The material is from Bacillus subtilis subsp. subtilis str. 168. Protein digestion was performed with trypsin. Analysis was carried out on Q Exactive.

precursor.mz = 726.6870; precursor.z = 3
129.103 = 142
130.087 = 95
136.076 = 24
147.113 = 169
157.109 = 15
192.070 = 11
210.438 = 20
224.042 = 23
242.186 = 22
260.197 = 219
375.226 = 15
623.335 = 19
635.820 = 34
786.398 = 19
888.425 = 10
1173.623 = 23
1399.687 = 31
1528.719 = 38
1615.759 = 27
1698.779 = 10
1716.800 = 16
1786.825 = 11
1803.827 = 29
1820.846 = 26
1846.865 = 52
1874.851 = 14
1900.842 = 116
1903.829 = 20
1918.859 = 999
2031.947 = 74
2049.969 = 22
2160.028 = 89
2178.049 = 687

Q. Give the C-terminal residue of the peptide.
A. Residue: lysine (K).

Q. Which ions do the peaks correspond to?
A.
y1-H2O: 129.103
y1-NH3: 130.087
imm. Y: 136.076
y1: 147.113
y2-H2O: 242.186
y2: 260.197
y3: 375.226
b5: 623.335
b10 2+: 635.820
b6: 786.398
b11: 1399.687
b12: 1528.719
b13: 1615.759
b14-H2O: 1698.779
b14: 1716.800
b15-NH3: 1786.825
b15: 1803.827
b16-H2O: 1900.842
b16: 1918.859
b17: 2031.947
prec: 2178.049

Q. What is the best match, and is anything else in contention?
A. RYGFVYVNRDEESTSDLK
How sure: almost certain, 99%